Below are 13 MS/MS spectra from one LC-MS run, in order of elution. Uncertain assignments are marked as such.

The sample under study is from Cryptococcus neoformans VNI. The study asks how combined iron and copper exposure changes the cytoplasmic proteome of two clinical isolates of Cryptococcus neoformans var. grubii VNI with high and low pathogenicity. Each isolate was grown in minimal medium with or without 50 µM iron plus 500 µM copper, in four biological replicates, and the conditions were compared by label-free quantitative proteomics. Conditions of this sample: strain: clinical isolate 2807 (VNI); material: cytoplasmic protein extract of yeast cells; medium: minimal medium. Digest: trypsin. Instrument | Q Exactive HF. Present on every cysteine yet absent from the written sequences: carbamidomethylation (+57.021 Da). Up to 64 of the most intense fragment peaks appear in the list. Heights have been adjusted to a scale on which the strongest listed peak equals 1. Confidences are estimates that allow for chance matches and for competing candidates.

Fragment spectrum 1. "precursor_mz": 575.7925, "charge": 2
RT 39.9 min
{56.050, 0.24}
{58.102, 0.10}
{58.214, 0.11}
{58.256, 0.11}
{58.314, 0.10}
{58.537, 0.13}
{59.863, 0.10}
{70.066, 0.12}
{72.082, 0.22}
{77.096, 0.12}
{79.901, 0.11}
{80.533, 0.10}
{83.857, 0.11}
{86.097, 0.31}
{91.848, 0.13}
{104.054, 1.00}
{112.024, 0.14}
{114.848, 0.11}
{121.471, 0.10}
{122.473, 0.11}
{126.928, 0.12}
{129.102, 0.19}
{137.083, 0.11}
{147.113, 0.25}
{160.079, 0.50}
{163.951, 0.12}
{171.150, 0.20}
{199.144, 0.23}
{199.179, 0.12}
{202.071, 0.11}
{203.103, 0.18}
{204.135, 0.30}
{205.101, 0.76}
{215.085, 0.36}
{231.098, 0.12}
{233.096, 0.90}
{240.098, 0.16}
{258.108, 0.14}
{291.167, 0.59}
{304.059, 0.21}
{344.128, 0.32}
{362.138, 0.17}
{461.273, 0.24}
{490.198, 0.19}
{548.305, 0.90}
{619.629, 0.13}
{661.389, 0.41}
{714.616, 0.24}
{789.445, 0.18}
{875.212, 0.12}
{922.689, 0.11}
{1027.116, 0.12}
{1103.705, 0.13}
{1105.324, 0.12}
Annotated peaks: y1 +K = 147.113; y2 +G = 204.135; y3 +S = 291.167; y5 +AV = 461.273; y6 +S = 548.305; y7 +L = 661.389; y8 +Q = 789.445; b2 +MT = 233.096; b3 +E = 362.138; b4 +Q = 490.198; y1-H2O = 129.102; b2-H2O = 215.085; b3-H2O = 344.128; a2 = 205.101; TE-CO internal = 203.103; TE internal = 231.098; EQ-H2O internal = 240.098; EQ internal = 258.108; immonium V = 72.082; immonium L/I = 86.097; immonium M = 104.054
Top candidate: MTEQLSAVSGK
ID confidence: 99%
Close rivals: none
PTMs: none
Molecular formula: C47H83N13O18S
Calculated monoisotopic mass: 1149.5700 Da
Protein match: NmrA-like domain-containing protein (CNAG_03974, J9VLM3)
Location: 229-239
Precursor neutral mass: 1149.570 Da
Residues whose order the peaks leave open: M1-T2, A7-V8

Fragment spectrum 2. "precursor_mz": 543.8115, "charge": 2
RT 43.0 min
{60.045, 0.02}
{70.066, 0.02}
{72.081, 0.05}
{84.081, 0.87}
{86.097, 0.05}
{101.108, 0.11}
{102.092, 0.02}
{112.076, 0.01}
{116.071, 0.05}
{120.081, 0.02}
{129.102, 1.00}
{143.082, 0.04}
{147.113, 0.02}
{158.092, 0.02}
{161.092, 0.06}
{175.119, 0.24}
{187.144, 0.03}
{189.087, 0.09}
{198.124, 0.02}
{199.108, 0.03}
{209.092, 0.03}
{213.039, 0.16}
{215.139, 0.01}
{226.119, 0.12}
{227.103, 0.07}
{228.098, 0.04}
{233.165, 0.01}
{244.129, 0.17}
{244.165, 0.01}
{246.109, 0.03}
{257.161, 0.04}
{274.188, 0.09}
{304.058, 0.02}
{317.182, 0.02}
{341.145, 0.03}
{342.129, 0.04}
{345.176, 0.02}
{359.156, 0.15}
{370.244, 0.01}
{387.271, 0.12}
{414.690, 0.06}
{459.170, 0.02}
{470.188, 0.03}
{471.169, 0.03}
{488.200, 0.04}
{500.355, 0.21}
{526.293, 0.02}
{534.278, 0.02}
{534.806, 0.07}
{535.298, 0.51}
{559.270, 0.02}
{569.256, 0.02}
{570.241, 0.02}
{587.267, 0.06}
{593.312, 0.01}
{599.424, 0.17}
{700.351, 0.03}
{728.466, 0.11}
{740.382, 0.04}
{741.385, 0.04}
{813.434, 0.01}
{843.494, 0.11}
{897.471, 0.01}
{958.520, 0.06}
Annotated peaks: y1 +R = 175.119; y2 +V = 274.188; y3 +I = 387.271; y4 +L = 500.355; y5 +V = 599.424; y6 +E = 728.466; y7 +D = 843.494; y8 +D = 958.520; b2 +KD = 244.129; b3 +D = 359.156; b4 +E = 488.200; b5 +V = 587.267; b6 +L = 700.351; b7 +I = 813.434; y1-NH3 = 158.092; y2-NH3 = 257.161; y3-NH3 = 370.244; b2-H2O = 226.119; b2-NH3 = 227.103; b3-H2O = 341.145; b3-NH3 = 342.129; b4-H2O = 470.188; b4-NH3 = 471.169; b5-H2O = 569.256; b5-NH3 = 570.241; a1 = 101.108; a5 = 559.270; precursor-H2O++ = 534.806; precursor-NH3++ = 535.298; DDEV internal = 459.170; immonium V = 72.081; immonium K-NH3 = 84.081; immonium L/I = 86.097
Top candidate: KDDEVLIVR
ID confidence: 99%
Close rivals: none
PTMs: none
Molecular formula: C47H83N13O16
Calculated monoisotopic mass: 1085.6081 Da
Protein match: Large subunit ribosomal protein L24 (CNAG_04021, J9VPA5)
Location: 51-59
Precursor neutral mass: 1085.608 Da
Residues whose order the peaks leave open: none

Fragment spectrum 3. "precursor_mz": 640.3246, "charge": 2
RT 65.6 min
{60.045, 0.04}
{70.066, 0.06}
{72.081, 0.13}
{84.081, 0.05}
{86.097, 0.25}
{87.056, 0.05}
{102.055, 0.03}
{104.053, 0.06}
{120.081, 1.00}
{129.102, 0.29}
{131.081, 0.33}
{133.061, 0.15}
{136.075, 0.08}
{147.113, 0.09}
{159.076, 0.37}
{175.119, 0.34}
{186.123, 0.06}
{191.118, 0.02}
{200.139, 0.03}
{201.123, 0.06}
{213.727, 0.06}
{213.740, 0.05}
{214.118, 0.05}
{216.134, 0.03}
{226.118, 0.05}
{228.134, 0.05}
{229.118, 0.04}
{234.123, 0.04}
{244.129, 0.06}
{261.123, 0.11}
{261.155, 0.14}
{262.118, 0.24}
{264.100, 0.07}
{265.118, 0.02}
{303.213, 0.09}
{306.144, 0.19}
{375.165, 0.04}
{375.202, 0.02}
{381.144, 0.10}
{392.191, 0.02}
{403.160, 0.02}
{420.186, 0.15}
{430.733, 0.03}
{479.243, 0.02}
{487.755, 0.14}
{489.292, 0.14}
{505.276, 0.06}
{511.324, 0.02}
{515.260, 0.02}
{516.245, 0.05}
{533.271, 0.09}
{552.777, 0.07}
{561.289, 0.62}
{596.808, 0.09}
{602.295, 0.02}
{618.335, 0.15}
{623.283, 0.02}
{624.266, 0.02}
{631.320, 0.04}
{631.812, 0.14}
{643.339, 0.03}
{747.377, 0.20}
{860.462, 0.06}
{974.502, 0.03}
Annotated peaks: y1 +R = 175.119; y2 +K = 303.213; y3 +W = 489.292; y4 +E = 618.335; y5 +E = 747.377; y6 +L = 860.462; y6++ = 430.733; y7 +N = 974.502; y7++ = 487.755; y8++ +F = 561.289; y9++ +A = 596.808; b2 +SA = 159.076; b3 +F = 306.144; b4 +N = 420.186; b5 +L = 533.271; y7-NH3++ = 479.243; y8-NH3++ = 552.777; b4-NH3 = 403.160; b5-H2O = 515.260; b5-NH3 = 516.245; a1 = 60.045; a2 = 131.081; a4 = 392.191; a5 = 505.276; precursor-H2O++ = 631.320; precursor-NH3++ = 631.812; NL-CO internal = 200.139; NL internal = 228.134; FN-CO internal = 234.123; FN internal = 262.118; FNL internal = 375.202; immonium K-NH3 = 84.081; immonium L/I = 86.097; immonium N = 87.056; immonium E = 102.055; immonium F = 120.081
Top candidate: SAFNLEEWKR
ID confidence: 99%
Close rivals: none
PTMs: none
Molecular formula: C58H86N16O17
Calculated monoisotopic mass: 1278.6357 Da
Protein match: Elongation factor 1-gamma (CNAG_00417, J9VLI9)
Location: 270-279
Precursor neutral mass: 1278.635 Da
Residues whose order the peaks leave open: none

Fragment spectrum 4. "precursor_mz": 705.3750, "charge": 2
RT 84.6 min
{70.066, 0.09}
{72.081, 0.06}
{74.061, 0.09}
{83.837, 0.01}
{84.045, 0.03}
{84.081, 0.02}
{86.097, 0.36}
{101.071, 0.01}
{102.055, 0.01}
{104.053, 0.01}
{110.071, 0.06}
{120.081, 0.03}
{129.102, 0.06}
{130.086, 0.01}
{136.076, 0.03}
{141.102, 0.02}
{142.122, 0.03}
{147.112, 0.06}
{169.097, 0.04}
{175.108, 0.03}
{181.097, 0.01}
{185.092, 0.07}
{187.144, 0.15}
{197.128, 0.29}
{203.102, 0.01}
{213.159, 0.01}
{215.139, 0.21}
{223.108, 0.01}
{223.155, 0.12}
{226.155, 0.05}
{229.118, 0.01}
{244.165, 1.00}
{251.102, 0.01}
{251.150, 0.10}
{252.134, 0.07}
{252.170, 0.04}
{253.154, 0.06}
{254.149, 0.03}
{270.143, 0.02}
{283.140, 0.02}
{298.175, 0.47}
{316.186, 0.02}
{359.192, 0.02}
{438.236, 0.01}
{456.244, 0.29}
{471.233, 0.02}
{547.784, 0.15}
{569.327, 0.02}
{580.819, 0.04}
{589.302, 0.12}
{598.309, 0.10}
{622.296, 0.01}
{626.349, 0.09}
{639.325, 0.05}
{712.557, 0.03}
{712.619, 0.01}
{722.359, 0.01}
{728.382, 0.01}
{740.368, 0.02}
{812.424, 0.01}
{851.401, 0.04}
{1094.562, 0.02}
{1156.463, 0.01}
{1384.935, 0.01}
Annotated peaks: y1 +K = 147.112; y2 +P = 244.165; y3 +D = 359.192; y4 +P = 456.244; y5 +I = 569.327; y6 +G = 626.349; y7 +W = 812.424; y10 +PAN = 1094.562; y10++ = 547.784; b2 +IT = 215.139; b3 +T = 316.186; y1-H2O = 129.102; y1-NH3 = 130.086; y2-H2O = 226.155; y4-H2O = 438.236; y11-H2O++ = 589.302; b2-H2O = 197.128; b3-H2O = 298.175; a2 = 187.144; PA-CO internal = 141.102; PA internal = 169.097; TT-CO internal = 175.108; TT-H2O internal = 185.092; TT internal = 203.102; TPA-H2O internal = 252.134; TPA internal = 270.143; PAN internal = 283.140; NWGI internal = 471.233; PANWGI internal = 639.325; immonium P = 70.066; immonium T = 74.061; immonium K-NH3 = 84.081; immonium L/I = 86.097
Top candidate: ITTPANWGIPDPK
ID confidence: 99%
Close rivals: none
PTMs: none
Molecular formula: C65H100N16O19
Calculated monoisotopic mass: 1408.7351 Da
Protein match: Thiol-specific antioxidant protein 3 (CNAG_06917, J9VIY0)
Location: 174-186
Precursor neutral mass: 1408.735 Da
Residues whose order the peaks leave open: I1-T2, P4-N6

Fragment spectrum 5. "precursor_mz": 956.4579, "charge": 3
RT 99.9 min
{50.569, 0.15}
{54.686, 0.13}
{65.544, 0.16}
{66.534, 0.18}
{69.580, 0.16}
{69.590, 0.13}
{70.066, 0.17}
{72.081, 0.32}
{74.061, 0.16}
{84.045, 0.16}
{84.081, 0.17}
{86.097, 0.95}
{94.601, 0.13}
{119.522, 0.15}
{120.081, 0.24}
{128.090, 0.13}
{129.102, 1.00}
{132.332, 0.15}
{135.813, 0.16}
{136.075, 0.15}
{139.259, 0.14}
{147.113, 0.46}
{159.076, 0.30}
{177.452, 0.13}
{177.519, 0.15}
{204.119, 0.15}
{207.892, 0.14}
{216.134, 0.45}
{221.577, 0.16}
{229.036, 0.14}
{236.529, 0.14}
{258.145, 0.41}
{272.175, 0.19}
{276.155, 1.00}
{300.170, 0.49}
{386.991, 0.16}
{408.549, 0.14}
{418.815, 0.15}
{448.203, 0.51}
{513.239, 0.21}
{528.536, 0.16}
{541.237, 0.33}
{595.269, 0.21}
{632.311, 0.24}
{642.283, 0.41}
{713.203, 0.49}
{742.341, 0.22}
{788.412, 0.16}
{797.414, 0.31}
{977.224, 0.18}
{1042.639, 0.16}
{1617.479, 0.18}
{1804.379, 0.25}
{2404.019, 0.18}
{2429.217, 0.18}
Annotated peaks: y1 +K = 147.113; y1++ = 74.061; y2 +E = 276.155; y4 +GD = 448.203; y5 +F = 595.269; y6 +F = 742.341; b2 +SA = 159.076; b6 = 541.237; b7 +T = 642.283; y1-H2O = 129.102; y2-H2O = 258.145; a6 = 513.239; immonium V = 72.081; immonium E-H2O = 84.045; immonium K-NH3 = 84.081; immonium L/I = 86.097; immonium F = 120.081
Top candidate: SATSGHTGSLGEISKQEIENVFFGDEK
ID confidence: 90%
Close rivals: none
PTMs: none
Molecular formula: C123H191N33O46
Calculated monoisotopic mass: 2866.3621 Da
Protein match: Ribosome maturation protein SDO1/SBDS N-terminal domain-containing protein (CNAG_06075, J9W025)
Location: 53-79
Precursor neutral mass: 2866.352 Da
Residues whose order the peaks leave open: S1-A2, T3-H6, G8-V21, G24-D25

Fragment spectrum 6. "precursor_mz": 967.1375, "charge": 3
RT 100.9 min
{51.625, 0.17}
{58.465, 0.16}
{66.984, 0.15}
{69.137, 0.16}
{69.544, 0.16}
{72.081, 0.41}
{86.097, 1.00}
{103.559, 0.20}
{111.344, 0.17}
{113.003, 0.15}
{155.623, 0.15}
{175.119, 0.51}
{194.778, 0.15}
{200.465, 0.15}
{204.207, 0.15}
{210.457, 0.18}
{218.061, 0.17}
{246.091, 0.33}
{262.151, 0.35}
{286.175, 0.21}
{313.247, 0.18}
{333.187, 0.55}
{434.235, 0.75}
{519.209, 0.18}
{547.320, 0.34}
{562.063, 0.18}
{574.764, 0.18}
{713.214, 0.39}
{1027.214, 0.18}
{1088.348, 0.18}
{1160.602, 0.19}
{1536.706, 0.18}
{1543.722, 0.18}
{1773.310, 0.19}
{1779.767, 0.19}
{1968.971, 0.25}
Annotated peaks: y1 +R = 175.119; y2 +S = 262.151; y3 +A = 333.187; y4 +T = 434.235; y5 +L = 547.320; TAI internal = 286.175; immonium V = 72.081; immonium L/I = 86.097
Top candidate: GNLAGHNGWVTAIATSSENPDM(+15.99)ILTASR
ID confidence: 60%
Close rivals: none
Precursor neutral mass: 2898.391 Da

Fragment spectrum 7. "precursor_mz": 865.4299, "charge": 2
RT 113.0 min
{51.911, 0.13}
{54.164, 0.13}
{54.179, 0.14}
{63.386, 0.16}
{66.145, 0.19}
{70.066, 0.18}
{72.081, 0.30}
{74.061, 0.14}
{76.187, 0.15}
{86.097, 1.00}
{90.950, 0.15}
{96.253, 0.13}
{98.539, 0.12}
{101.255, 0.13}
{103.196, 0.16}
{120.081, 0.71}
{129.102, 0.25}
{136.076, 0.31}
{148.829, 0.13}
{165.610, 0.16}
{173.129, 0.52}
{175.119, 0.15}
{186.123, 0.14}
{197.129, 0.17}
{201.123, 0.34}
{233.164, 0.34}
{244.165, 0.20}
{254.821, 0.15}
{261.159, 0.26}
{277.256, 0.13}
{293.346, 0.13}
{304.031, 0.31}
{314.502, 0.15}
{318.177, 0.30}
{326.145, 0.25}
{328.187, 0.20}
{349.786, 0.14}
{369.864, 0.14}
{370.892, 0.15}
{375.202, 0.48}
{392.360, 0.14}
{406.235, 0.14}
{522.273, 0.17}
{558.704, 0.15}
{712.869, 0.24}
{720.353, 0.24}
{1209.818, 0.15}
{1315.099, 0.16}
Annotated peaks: y3 +GNK = 318.177; y7 = 720.353; b2 +FL = 261.159; b3 +N = 375.202; b4 +F = 522.273; y1-H2O = 129.102; a2 = 233.164; immonium V = 72.081; immonium T = 74.061; immonium L/I = 86.097; immonium F = 120.081
Top candidate: FLNFFNNIDSTVGNK
ID confidence: 90%
Close rivals: none
PTMs: none
Molecular formula: C79H116N20O24
Calculated monoisotopic mass: 1728.8471 Da
Protein match: RRM domain-containing protein (CNAG_02843, J9VQ69)
Location: 142-156
Precursor neutral mass: 1728.845 Da
Residues whose order the peaks leave open: F1-L2, F5-I8, D9-V12, G13-K15

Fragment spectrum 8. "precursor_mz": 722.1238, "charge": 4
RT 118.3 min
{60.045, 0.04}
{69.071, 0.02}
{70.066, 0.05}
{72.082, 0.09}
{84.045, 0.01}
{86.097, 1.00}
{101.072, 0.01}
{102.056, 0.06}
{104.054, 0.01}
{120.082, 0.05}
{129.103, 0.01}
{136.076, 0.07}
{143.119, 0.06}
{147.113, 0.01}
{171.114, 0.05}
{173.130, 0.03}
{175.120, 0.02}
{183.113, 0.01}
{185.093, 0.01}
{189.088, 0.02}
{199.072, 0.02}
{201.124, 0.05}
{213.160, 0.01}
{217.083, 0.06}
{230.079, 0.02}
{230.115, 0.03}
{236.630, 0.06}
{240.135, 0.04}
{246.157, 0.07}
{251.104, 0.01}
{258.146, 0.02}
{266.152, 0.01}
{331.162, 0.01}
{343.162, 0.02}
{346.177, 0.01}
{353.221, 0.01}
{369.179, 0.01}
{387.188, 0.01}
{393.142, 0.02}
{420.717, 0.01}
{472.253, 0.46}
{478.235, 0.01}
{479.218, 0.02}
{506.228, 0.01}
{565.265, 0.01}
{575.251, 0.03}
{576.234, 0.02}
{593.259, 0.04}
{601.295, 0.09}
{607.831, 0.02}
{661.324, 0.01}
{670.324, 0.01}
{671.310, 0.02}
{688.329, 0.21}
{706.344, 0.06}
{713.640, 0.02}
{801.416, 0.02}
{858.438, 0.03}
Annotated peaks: y1 +R = 175.120; y2 +A = 246.157; y4 +PE = 472.253; y4++ = 236.630; y5 +E = 601.295; y6 +S = 688.329; y7 +L = 801.416; y8 +G = 858.438; b2 +LS = 201.124; b4 +YD = 479.218; b5 +N = 593.259; b6 +I = 706.344; y6-H2O = 670.324; y8-H2O++ = 420.717; b2-H2O = 183.113; b3-H2O = 346.177; b5-H2O = 575.251; b5-NH3 = 576.234; a2 = 173.130; a5 = 565.265; IG-CO internal = 143.119; IG internal = 171.114; PS internal = 185.093; SE-CO internal = 189.088; SE-H2O internal = 199.072; SE internal = 217.083; DN internal = 230.079; IGS-H2O internal = 240.135; SY internal = 251.104; IGS internal = 258.146; DNI internal = 343.162; GLSE internal = 387.188; YDN internal = 393.142; YDNI internal = 506.228; immonium S = 60.045; immonium P = 70.066; immonium V = 72.082; immonium E-H2O = 84.045; immonium L/I = 86.097; immonium E = 102.056; immonium F = 120.082; immonium Y = 136.076
Top candidate: LSYDNIPSVVFSHPTIGSIGLSEPEAR
ID confidence: 90%
Close rivals: none
PTMs: none
Molecular formula: C129H201N33O42
Calculated monoisotopic mass: 2884.4607 Da
Protein match: Glutathione reductase (CNAG_02399, J9VS68)
Location: 361-387
Precursor neutral mass: 2884.466 Da
Residues whose order the peaks leave open: L1-S2, Y3-D4, P7-I19, P24-E25

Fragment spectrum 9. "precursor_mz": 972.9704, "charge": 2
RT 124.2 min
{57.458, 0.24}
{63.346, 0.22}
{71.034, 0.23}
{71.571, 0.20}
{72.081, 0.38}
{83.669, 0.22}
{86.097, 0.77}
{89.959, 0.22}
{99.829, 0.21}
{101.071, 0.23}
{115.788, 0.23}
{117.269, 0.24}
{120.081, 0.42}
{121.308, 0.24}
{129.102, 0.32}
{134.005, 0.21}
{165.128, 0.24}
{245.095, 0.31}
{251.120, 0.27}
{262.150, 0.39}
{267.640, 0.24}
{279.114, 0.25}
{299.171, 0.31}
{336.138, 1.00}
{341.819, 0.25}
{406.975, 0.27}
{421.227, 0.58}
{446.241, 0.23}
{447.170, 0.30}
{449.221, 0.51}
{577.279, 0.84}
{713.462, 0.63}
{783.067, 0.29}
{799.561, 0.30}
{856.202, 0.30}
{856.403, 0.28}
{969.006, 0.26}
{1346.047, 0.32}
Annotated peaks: y2 +SR = 262.150; b2 +MF = 279.114; b3 +G = 336.138; b4 +L = 449.221; b5 +Q = 577.279; a2 = 251.120; a4 = 421.227; GLQ internal = 299.171; FGLQ internal = 446.241; immonium V = 72.081; immonium L/I = 86.097; immonium Q = 101.071; immonium F = 120.081
Top candidate: MFGLQPM(+15.99)PFDGVLYASR
ID confidence: 90%
Close rivals: none
PTMs: oxidation on M7
Molecular formula: C89H133N21O24S2
Calculated monoisotopic mass: 1943.9274 Da
Protein match: Fatty acid synthase subunit beta, fungi type (CNAG_02099, J9VVH4)
Location: 798-814
Precursor neutral mass: 1943.926 Da
Residues whose order the peaks leave open: M1-F2, P6-A15, S16-R17

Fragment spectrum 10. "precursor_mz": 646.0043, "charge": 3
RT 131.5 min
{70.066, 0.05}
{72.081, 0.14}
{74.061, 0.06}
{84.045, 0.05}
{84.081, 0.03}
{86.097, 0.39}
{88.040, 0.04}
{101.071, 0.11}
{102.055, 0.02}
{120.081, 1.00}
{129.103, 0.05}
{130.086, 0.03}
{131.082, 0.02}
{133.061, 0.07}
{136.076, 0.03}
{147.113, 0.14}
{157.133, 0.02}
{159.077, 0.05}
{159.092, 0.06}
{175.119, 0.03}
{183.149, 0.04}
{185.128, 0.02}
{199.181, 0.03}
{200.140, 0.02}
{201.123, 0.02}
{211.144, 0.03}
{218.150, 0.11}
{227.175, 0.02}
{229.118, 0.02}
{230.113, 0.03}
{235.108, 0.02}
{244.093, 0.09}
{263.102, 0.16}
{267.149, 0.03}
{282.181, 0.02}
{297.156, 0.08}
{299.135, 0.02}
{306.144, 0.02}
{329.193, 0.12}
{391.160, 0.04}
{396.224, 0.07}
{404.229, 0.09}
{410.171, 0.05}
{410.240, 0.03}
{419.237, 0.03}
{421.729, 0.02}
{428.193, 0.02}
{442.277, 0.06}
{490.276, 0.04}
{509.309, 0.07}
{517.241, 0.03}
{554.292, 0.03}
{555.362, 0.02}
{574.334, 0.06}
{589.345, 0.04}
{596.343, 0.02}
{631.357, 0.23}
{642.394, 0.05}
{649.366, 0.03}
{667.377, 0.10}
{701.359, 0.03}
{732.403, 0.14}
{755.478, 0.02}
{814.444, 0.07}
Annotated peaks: y1 +K = 147.113; y1++ = 74.061; y2 +A = 218.150; y3 +W = 404.229; y5 +GL = 574.334; y6 +G = 631.357; y7 +T = 732.403; b2 +LP = 211.144; b3 +A = 282.181; b4 +Q = 410.240; b5 +V = 509.309; b6 +S = 596.343; b7 +A = 667.377; b8 +F = 814.444; y1-H2O = 129.103; y1-NH3 = 130.086; y2-H2O = 200.140; y2-NH3 = 201.123; y8-H2O++ = 421.729; b7-H2O = 649.366; a2 = 183.149; SA-CO internal = 131.082; SA internal = 159.077; QT internal = 230.113; FD-CO internal = 235.108; DQ internal = 244.093; FD internal = 263.102; PAQ internal = 297.156; SAF internal = 306.144; FDQ internal = 391.160; PAQV internal = 396.224; FFD internal = 410.171; PAQVSA internal = 554.292; immonium P = 70.066; immonium V = 72.081; immonium Q-NH3 = 84.045; immonium K-NH3 = 84.081; immonium L/I = 86.097; immonium D = 88.040; immonium Q = 101.071; immonium F = 120.081; immonium W = 159.092
Top candidate: LPAQVSAFFDQTGGLWAK
ID confidence: 99%
Close rivals: none
PTMs: none
Molecular formula: C91H134N22O25
Calculated monoisotopic mass: 1934.9890 Da
Protein match: NAD(P)H:quinone oxidoreductase, type IV (CNAG_03936, J9VJ61)
Location: 90-107
Precursor neutral mass: 1934.991 Da
Residues whose order the peaks leave open: L1-P2, F9-Q11, G14-L15

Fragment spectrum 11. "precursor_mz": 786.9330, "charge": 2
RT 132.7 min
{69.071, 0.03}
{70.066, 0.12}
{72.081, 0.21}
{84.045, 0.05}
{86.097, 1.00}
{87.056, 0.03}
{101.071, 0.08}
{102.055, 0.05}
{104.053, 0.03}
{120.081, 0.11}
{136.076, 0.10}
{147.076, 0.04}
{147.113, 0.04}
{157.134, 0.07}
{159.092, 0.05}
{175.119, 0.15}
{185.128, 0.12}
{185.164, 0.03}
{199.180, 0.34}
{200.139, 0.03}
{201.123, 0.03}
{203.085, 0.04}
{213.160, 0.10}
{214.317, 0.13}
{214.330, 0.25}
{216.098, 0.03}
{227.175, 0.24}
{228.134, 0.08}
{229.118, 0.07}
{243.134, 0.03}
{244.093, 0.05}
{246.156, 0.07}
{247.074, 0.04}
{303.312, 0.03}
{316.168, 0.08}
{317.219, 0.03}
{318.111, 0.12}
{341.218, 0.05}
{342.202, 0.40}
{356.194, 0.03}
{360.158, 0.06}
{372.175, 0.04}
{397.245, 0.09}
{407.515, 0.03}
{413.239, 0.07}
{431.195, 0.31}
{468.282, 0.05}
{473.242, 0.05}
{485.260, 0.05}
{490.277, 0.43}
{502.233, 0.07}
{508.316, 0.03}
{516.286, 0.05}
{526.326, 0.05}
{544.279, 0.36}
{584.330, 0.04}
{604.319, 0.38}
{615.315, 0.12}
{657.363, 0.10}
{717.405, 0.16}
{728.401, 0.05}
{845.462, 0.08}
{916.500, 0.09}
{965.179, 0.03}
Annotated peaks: y1 +R = 175.119; y2 +A = 246.156; y4 +PF = 490.277; y5 +N = 604.319; y6 +L = 717.405; y7 +Q = 845.462; y8 +A = 916.500; b2 +IL = 227.175; b3 +D = 342.202; b4 +M = 473.242; b5 +A = 544.279; b6 +L = 657.363; b7 +A = 728.401; a2 = 199.180; a5 = 516.286; AL-CO internal = 157.134; AL internal = 185.128; LN-CO internal = 200.139; LD-CO internal = 201.123; MA internal = 203.085; LN internal = 228.134; LD internal = 229.118; DM internal = 247.074; MAL internal = 316.168; DMA internal = 318.111; QLN internal = 356.194; LDM internal = 360.158; LDMA internal = 431.195; immonium P = 70.066; immonium Q-NH3 = 84.045; immonium L/I = 86.097; immonium N = 87.056; immonium Q = 101.071; immonium M = 104.053; immonium F = 120.081
Top candidate: ILDMALAQLNPFAR
ID confidence: 99%
Close rivals: none
PTMs: none
Molecular formula: C71H117N19O19S
Calculated monoisotopic mass: 1571.8494 Da
Protein match: Cytoplasmic protein (CNAG_00605, J9VM12)
Location: 229-242
Precursor neutral mass: 1571.851 Da
Residues whose order the peaks leave open: P11-F12

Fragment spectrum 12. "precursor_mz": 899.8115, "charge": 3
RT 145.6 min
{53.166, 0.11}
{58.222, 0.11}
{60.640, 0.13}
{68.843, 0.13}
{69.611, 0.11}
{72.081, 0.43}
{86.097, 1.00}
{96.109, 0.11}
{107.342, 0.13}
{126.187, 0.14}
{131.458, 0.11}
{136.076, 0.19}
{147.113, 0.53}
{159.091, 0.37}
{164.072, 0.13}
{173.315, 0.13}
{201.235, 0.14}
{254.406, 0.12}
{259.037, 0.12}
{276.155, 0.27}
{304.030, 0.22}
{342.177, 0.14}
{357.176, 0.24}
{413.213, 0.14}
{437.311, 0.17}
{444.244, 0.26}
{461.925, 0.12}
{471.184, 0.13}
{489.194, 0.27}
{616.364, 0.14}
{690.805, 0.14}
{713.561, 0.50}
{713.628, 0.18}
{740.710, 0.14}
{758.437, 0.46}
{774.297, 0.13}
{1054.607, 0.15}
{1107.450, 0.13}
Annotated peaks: y1 +K = 147.113; y2 +E = 276.155; y5 +NLI = 616.364; y7 +AA = 758.437; b5 = 489.194; b5-H2O = 471.184; DAVA internal = 357.176; PLLI internal = 437.311; immonium V = 72.081; immonium L/I = 86.097; immonium W = 159.091
Top candidate: ESGSQPLLIAGSGTLGWDAVAANLIEK
ID confidence: 60%
Close rivals: none
Precursor neutral mass: 2696.413 Da

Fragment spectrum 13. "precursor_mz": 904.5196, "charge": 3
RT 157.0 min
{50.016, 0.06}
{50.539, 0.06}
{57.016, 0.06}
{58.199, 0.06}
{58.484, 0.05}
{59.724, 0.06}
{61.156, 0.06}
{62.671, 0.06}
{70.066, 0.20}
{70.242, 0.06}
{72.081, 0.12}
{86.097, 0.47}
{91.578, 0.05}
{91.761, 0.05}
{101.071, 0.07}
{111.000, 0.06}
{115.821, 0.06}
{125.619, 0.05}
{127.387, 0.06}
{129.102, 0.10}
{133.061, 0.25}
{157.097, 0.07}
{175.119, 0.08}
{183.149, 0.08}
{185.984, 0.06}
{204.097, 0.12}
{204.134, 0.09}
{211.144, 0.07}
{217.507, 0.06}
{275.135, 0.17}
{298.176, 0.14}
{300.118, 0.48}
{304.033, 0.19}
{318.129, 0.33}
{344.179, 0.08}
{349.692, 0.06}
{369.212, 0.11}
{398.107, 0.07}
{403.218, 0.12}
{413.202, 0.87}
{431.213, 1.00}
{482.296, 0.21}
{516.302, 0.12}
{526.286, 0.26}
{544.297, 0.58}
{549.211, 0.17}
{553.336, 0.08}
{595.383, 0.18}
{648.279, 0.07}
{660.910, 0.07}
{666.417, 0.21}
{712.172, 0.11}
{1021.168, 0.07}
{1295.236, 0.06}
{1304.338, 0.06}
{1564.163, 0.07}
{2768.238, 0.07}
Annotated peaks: y1 +R = 175.119; b3 +DTT = 318.129; b4 +L = 431.213; b5 +L = 544.297; b3-H2O = 300.118; b4-H2O = 413.202; b5-H2O = 526.286; a4 = 403.218; a5 = 516.302; LP-CO internal = 183.149; LP internal = 211.144; LPS internal = 298.176; PSLA internal = 369.212; PSLAL internal = 482.296; PSLALI internal = 595.383; immonium P = 70.066; immonium V = 72.081; immonium L/I = 86.097; immonium Q = 101.071
Top candidate: DTTLLPSLALIAPVLVPSDHLEQIR
ID confidence: 60%
Close rivals: none
Precursor neutral mass: 2710.537 Da